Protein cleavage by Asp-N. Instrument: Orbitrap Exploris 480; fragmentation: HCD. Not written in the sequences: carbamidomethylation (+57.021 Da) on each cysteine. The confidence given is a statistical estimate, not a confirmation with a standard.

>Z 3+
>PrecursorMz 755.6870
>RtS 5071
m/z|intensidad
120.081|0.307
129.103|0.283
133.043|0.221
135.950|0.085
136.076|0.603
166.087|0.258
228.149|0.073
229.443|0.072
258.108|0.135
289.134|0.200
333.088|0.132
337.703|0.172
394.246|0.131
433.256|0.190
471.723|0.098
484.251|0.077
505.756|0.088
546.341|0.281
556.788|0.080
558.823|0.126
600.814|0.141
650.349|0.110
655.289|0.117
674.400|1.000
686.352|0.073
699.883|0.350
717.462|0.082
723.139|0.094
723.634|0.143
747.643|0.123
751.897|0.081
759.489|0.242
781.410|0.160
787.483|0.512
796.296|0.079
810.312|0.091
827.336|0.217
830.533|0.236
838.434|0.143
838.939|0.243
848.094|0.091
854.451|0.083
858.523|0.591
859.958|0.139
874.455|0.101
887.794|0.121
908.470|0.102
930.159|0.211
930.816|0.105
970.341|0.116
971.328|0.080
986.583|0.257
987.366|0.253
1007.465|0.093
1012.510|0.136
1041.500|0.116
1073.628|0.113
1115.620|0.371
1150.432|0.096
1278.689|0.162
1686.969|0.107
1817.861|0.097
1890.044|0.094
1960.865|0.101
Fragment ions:
| m/z | ion |
|---|---|
| 166.087 | y1 |
| 655.289 | y5 |
| 827.336 | y7 |
| 987.366 | y8 |
| 1150.432 | y9 |
| 433.256 | b3 |
| 546.341 | b4 |
| 674.400 | b5 |
| 337.703 | b5 2+ |
| 787.483 | b6 |
| 394.246 | b6 2+ |
| 858.523 | b7 |
| 986.583 | b8 |
| 1115.620 | b9 |
| 1278.689 | b10 |
| 810.312 | y7-NH3 |
| 970.341 | y8-NH3 |
| 759.489 | a6 |
| 258.108 | internal-QE |
| 289.134 | internal-CK |
| 333.088 | internal-CGD |
| 120.081 | F immonium |
| 133.043 | C(cam) immonium |
| 136.076 | Y immonium |
Call: RYILQLAQEYCGDCKNSF (prob. 0.99)
Modified residues: only the fixed ones
Chemical formula: C98H149N27O31S2
Theoretical neutral mass: 2264.0354 Da
Precursor mass error: +1.7 ppm
Intensity explained: 57%
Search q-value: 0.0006
Precursor neutral mass: 2264.039 Da
Specificity: one end was not made by the enzyme
Stretches of unproven order: R1-I3, G12-D13, C14-S17